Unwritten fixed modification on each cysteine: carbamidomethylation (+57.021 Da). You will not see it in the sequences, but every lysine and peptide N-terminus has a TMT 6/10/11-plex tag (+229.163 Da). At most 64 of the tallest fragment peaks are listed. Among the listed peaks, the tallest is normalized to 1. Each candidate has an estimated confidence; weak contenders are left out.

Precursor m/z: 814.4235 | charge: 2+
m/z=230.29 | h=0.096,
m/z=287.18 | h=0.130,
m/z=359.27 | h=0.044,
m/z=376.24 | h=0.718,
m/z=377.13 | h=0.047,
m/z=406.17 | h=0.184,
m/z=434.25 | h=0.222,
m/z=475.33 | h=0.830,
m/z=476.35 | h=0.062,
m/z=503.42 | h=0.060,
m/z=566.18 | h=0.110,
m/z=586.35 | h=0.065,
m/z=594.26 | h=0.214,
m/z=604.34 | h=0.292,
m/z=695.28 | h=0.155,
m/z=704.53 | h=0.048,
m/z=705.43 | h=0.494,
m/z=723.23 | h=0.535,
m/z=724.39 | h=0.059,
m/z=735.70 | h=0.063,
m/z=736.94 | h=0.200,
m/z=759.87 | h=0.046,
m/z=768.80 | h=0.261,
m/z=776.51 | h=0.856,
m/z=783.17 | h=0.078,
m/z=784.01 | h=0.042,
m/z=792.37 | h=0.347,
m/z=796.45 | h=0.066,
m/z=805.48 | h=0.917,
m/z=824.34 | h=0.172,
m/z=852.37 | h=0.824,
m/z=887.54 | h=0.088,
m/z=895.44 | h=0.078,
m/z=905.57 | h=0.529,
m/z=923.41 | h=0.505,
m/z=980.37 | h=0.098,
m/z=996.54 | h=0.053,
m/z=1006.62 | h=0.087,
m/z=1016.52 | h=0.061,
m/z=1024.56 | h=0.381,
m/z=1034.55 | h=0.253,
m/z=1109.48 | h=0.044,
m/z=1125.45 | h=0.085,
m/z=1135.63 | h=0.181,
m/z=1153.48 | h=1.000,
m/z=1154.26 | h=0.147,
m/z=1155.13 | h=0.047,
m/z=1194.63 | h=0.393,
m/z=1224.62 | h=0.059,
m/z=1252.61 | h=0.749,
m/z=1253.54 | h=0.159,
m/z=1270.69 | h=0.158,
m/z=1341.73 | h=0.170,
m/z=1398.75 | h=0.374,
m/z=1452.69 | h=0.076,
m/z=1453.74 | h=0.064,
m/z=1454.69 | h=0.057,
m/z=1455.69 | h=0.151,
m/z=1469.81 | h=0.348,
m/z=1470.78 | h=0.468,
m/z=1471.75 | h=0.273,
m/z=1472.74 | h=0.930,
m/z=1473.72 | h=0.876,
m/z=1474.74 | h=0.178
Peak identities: [(376.24, "y_1 +K"), (475.33, "y_2 +V"), (604.34, "y_3 +E"), (705.43, "y_4 +T"), (776.51, "y_5 +A"), (905.57, "y_6 +E"), (1034.55, "y_7 +E"), (1194.63, "y_8 +C"), (1341.73, "y_9 +F"), (287.18, "b_1 +G"), (434.25, "b_2 +F"), (594.26, "b_3 +C"), (723.23, "b_4 +E"), (852.37, "b_5 +E"), (923.41, "b_6 +A"), (1024.56, "b_7 +T"), (1153.48, "b_8 +E"), (1252.61, "b_9 +V"), (359.27, "y_1-NH3"), (586.35, "y_3-H2O"), (887.54, "y_6-H2O"), (1016.52, "y_7-H2O"), (1135.63, "b_8-H2O"), (406.17, "a_2"), (566.18, "a_3"), (695.28, "a_4"), (824.34, "a_5"), (895.44, "a_6"), (996.54, "a_7"), (1125.45, "a_8"), (1224.62, "a_9"), (805.48, "parent-H2O(2+)"), (377.13, "y_1 M+1"), (476.35, "y_2 M+1"), (724.39, "b_4 M+1"), (1253.54, "b_9 M+1")]
Proposed sequence: GFCEEATEVK, secure
Share of listed intensity explained: 67%
Cleavages seen: 9 of 9
Taxon: Paratrimastix pyriformis
Precursor neutral mass: 1626.832 Da
Residues the ladder does not order: none

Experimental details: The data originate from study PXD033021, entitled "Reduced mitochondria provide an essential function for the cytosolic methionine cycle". Organism(s): Paratrimastix pyriformis. Sample details: material: cells; tmt channels: differential centrifugation subcellular fractions (LOPIT). Protease for the digest: trypsin. Instrument: Orbitrap Fusion (fragmentation by CID). MS2 resolution: low (0.5 m/z tolerance).